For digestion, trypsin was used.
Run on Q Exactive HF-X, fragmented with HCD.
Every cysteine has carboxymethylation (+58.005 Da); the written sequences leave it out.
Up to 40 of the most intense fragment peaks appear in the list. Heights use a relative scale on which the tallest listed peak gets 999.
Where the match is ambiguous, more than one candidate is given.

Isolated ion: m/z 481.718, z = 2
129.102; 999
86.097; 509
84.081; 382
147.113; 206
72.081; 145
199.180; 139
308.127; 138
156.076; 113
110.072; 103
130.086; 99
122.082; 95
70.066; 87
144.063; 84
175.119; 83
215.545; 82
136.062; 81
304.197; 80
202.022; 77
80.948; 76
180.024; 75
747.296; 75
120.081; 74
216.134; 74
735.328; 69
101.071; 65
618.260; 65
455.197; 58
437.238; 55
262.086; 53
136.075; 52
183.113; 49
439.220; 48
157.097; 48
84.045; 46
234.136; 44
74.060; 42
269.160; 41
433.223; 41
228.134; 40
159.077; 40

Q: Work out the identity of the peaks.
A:
84.05: immonium E-H2O
84.08: immonium K-NH3
120.08: immonium F
129.10: y1-H2O
130.09: y1-NH3
136.08: immonium Y
147.11: y1
216.13: b2
308.13: y2
455.20: y3
618.26: y4
747.30: y5

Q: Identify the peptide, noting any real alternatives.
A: {"SKEYFCK": "high"}

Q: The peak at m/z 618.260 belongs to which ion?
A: m/z 618.260 is y4: the last 4 residues (YFCK), charge 1+.

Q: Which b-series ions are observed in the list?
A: b2.